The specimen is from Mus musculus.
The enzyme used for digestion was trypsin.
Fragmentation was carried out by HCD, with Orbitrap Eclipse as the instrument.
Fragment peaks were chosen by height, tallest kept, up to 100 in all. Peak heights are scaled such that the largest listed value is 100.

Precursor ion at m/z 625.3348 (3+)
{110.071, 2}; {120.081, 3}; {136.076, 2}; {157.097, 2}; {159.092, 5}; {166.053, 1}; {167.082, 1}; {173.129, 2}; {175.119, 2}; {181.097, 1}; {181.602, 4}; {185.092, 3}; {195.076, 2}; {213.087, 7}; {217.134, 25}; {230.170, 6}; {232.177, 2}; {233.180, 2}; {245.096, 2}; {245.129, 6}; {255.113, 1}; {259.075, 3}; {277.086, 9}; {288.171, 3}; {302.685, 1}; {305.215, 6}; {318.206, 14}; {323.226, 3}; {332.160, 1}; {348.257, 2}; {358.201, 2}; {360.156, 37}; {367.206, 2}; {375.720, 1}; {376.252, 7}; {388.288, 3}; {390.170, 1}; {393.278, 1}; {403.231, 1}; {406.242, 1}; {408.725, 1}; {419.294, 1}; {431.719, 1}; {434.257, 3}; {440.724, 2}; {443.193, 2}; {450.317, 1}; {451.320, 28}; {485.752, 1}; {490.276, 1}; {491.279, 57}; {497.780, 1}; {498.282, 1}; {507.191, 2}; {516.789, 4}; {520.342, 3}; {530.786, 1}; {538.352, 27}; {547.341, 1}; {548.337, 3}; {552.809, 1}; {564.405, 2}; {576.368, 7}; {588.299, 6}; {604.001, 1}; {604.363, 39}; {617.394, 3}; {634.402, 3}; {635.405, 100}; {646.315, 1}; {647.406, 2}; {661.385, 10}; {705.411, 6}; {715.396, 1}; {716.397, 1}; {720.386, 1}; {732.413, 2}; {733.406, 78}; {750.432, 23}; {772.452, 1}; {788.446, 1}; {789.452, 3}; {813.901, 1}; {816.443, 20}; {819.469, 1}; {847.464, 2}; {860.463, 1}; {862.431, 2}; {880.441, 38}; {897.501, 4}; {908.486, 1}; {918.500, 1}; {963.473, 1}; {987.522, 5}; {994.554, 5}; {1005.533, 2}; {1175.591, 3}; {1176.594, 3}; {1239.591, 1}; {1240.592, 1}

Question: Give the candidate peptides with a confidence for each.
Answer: (tmtpro)-ADIEM(ox)PFDPSK(tmtpro)
Confidence: 99%

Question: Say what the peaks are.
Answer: [(120.081, "imm F"), (157.097, "int PS-CO"), (167.082, "int PS-H2O"), (185.092, "int PS"), (213.087, "int DP"), (217.134, "int PF-CO"), (245.096, "int M(ox)P"), (245.129, "int PF"), (259.075, "int EM(ox)-H2O"), (277.086, "int EM(ox)"), (305.215, "whole tag"), (318.206, "y3(2+)"), (348.257, "a1"), (360.156, "int PFD"), (367.206, "y4-NH3(2+)"), (375.720, "y4(2+)"), (376.252, "b1"), (390.170, "int IEM(ox)"), (451.320, "y1"), (491.279, "b2"), (497.780, "y6(2+)"), (498.282, "y6(2+) M+1"), (507.191, "int M(ox)PFD"), (520.342, "y2-H2O"), (538.352, "y2"), (576.368, "a3"), (604.001, "p-CH4SO(3+)"), (604.363, "b3"), (617.394, "y3-H2O"), (635.405, "y3"), (705.411, "a4"), (715.396, "b4-H2O"), (733.406, "b4"), (750.432, "y4"), (816.443, "b5-CH4SO"), (862.431, "b5-H2O"), (880.441, "b5"), (897.501, "y5"), (994.554, "y6"), (1175.591, "b8-CH4SO"), (1176.594, "b8-CH4SO M+1"), (1239.591, "b8"), (1240.592, "b8 M+1")]

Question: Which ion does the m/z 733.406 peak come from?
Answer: The peak at m/z 733.406 is assigned to b4, which represents the first 4 residues (ADIE), charge 1+.

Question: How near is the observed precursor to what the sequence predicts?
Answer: Theoretical m/z = 625.3336, thus error = +2.0 ppm.

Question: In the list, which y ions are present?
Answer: y1, y2, y3, y4, y5 and y6.